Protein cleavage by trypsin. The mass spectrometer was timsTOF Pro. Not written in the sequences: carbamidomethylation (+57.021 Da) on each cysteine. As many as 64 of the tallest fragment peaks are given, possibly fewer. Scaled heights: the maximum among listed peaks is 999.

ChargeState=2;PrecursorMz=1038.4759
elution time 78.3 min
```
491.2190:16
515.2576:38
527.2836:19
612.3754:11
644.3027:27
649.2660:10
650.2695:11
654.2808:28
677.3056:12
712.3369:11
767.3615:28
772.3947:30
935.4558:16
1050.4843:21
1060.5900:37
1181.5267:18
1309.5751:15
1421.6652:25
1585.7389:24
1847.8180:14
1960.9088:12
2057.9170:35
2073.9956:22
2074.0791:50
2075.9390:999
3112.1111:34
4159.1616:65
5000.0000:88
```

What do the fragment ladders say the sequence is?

The 2+ precursor ion, m/z 1038.4759, has neutral mass 2074.937 Da.

y series, reading in from the C-terminus, initial value water plus a proton (19.018):
y(n) 515.2576: +496.2398 = an unread stretch
y(n) 644.3027: +129.0451 = E
y(n) 772.3947: +128.0920 = K
y(n) 935.4558: +163.0611 = Y
y(n) 1050.4843: +115.0285 = D
y(n) 1181.5267: +131.0424 = M
y(n) 1309.5751: +128.0484 = Q
y(n) 1585.7389: +276.1638 = tentatively L/I + Y, order unknown
y(n) 1847.8180: +262.0791 = tentatively D + F, or D + M(+15.99), or M + M, order unknown
y(n) 1960.9088: +113.0908 = L/I
From the last y ion up to MH+: 115.04 = D

Beginning at a proton (1.007), read the b ions from the N-terminus:
b(n) 491.2190: +490.2117 = an unread stretch
b(n) 654.2808: +163.0618 = Y
b(n) 767.3615: +113.0807 = L/I

The steps fix DL<gap 262.0791>YLQMDYKE<gap 496.2398>, where a mass stands for residues that they leave open. L stands for leucine or isoleucine, which have the same mass.

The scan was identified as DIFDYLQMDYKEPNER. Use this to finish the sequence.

262.0791 Da is FD, whose residues add up to 262.095.
496.2398 Da is PNER, whose residues add up to 496.239.
Calculated mass 2074.931 Da; observed 2074.937 Da.

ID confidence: very high, 99%
Annotation: 515.2576 y4; 644.3027 y5 +E; 772.3947 y6 +K; 935.4558 y7 +Y; 1050.4843 y8 +D; 1181.5267 y9 +M; 1309.5751 y10 +Q; 1585.7389 y12 +YL; 1847.8180 y14 +FD; 1960.9088 y15 +I; 491.2190 b4; 654.2808 b5 +Y; 767.3615 b6 +L; 2075.9390 precursor